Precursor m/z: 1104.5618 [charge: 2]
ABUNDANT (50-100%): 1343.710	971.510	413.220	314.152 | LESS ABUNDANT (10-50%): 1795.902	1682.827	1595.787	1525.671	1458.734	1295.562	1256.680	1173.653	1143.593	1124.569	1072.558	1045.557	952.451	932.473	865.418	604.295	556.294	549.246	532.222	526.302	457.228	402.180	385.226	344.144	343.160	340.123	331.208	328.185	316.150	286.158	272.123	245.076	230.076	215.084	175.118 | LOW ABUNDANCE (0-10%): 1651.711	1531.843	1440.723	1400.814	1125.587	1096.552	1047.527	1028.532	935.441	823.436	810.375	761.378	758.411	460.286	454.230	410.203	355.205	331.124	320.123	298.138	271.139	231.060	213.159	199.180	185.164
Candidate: (+26.02)-MGVVLSHDSLATPINEITER (prob. 85%)
PTMs: an acetaldehyde adduct on the N-terminus; Theoretical neutral mass: 2207.1256 Da; Precursor error: -7.5 ppm; Matched intensity: 60%; Cleavages seen: 13 of 19; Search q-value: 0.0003; From protein: Formate-dependent phosphoribosylglycinamide formyltransferase (purT, A5FJ49); Measured neutral mass: 2207.109 Da; Stretches of unproven order: M1-G2, P13-I14, N15-E19
Annotation: 175.12 y1, 761.38 y6, 971.51 y8, 1072.56 y9, 1143.59 y10, 1256.68 y11, 1343.71 y12, 1458.73 y13, 1595.79 y14, 1682.83 y15, 1795.90 y16, 215.08 b2, 314.15 b3, 413.22 b4, 526.30 b5, 865.42 b8, 952.45 b9, 1125.59 y10-H2O, 1440.72 y13-H2O, 1047.53 b10-H2O, 286.16 a3, 385.23 a4, 185.16 int. VL-CO, 213.16 int. VL, 298.14 int. DSL-H2O, 316.15 int. DSL, 340.12 int. SHD, 454.23 int. PINE

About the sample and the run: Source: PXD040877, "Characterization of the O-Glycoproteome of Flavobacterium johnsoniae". Species sampled: Flavobacterium johnsoniae UW101. Sample conditions: strain: UW101; material: soluble fraction; extract: SDS-PAGE gel bands, trypsin digest. Proteolytic enzyme: trypsin. The instrument used was Orbitrap Fusion Lumos.